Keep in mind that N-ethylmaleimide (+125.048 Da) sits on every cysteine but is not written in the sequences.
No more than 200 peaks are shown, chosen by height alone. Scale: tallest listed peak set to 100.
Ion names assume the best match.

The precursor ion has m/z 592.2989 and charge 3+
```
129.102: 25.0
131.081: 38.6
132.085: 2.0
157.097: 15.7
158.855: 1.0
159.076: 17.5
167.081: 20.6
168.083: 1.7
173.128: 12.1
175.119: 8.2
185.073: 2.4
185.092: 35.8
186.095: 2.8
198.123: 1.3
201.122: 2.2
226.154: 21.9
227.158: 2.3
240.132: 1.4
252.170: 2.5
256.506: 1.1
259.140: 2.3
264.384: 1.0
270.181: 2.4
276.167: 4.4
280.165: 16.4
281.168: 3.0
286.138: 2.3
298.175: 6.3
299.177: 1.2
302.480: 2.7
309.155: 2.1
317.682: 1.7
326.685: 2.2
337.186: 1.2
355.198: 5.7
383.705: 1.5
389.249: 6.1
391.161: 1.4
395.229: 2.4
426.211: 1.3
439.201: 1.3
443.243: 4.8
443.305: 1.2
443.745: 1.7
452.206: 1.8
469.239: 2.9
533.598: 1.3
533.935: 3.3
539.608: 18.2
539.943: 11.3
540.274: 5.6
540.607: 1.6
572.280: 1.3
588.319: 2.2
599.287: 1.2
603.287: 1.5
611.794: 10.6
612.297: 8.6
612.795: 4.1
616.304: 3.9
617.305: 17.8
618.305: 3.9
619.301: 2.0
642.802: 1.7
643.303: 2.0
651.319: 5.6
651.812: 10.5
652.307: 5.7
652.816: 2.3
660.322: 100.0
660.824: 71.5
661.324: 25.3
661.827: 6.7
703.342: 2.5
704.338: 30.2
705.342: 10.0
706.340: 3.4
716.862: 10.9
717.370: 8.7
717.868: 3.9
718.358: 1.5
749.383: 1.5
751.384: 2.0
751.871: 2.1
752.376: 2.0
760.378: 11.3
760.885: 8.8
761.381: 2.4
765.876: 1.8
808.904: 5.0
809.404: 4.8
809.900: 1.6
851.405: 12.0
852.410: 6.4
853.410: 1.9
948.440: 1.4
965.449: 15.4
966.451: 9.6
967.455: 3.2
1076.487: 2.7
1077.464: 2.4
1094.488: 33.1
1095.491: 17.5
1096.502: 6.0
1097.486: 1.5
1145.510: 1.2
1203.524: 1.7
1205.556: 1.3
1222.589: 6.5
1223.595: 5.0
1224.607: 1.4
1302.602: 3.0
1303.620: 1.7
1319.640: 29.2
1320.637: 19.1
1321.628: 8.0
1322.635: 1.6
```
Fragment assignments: 175.119 y1+, 276.167 y2+, 389.249 y3+, 617.305 y4+, 309.155 y4++, 704.338 y5+, 851.405 y6+, 426.211 y6++, 965.449 y7+, 1094.488 y8+, 1222.589 y9+, 611.794 y9++, 1319.640 y10+, 660.322 y10++, 716.862 y11++, 760.378 y12++, 808.904 y13++, 539.608 y13+++, 159.076 b2+, 259.140 y2-NH3+, 599.287 y4-H2O+, 1076.487 y8-H2O+, 1077.464 y8-NH3+, 1205.556 y9-NH3+, 603.287 y9-NH3++, 1302.602 y10-NH3+, 651.319 y10-H2O++, 651.812 y10-NH3++, 751.384 y12-H2O++, 751.871 y12-NH3++, 131.081 a2+, 157.097 internal PS-CO, 167.081 internal PS-H2O, 173.128 internal SI-CO, 185.092 internal PS, 201.122 internal SI, 226.154 internal PK, 280.165 internal PSI-H2O, 298.175 internal PSI, 337.186 internal PKE-H2O, 355.198 internal PKE, 391.161 internal ENF, 395.229 internal PSIP, 469.239 internal PKEN, 616.304 internal PKENF, 703.342 internal PKENFS, 132.085 a2+ 13C, 168.083 internal PS-H2O 13C, 186.095 internal PS 13C, 227.158 internal PK 13C, 281.168 internal PSI-H2O 13C, 299.177 internal PSI 13C, 539.943 y13+++ 13C, 540.274 y13+++ 13C2, 540.607 y13+++ 13C3, 612.297 y9++ 13C, 612.795 y9++ 13C2, 618.305 y4+ 13C, 660.824 y10++ 13C, 661.324 y10++ 13C2, 661.827 y10++ 13C3, 705.342 y5+ 13C, 706.340 y5+ 13C2, 717.370 y11++ 13C, 717.868 y11++ 13C2, 752.376 y12-NH3++ 13C, 760.885 y12++ 13C, 761.381 y12++ 13C2, 809.404 y13++ 13C, 809.900 y13++ 13C2, 852.410 y6+ 13C, 853.410 y6+ 13C2, 966.451 y7+ 13C, 967.455 y7+ 13C2, 1095.491 y8+ 13C, 1096.502 y8+ 13C2, 1223.595 y9+ 13C, 1224.607 y9+ 13C2, 1320.637 y10+ 13C
Match: SAPSIPKENFSCLTR, confident, 99%
Mods: only the fixed ones; Theoretical neutral mass: 1773.8720 Da; Error: +1.6 ppm; Share of listed intensity explained: 89%; Bonds covered: 13 of 14; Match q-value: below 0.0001; From protein: Malate dehydrogenase, cytoplasmic (Mdh1, O88989); Observed mass: 1773.875 Da; Stretches of unproven order: S1-A2

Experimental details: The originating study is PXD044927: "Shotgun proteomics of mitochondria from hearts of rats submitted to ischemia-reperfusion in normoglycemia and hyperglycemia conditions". Source species: Rattus norvegicus. The sample: material: cardiac mitochondria; treatment: ex vivo ischemia-reperfusion; medium: hyperglycemic Krebs-Henseleit buffer. The digest was prepared with trypsin. Instrument of acquisition: Q Exactive HF.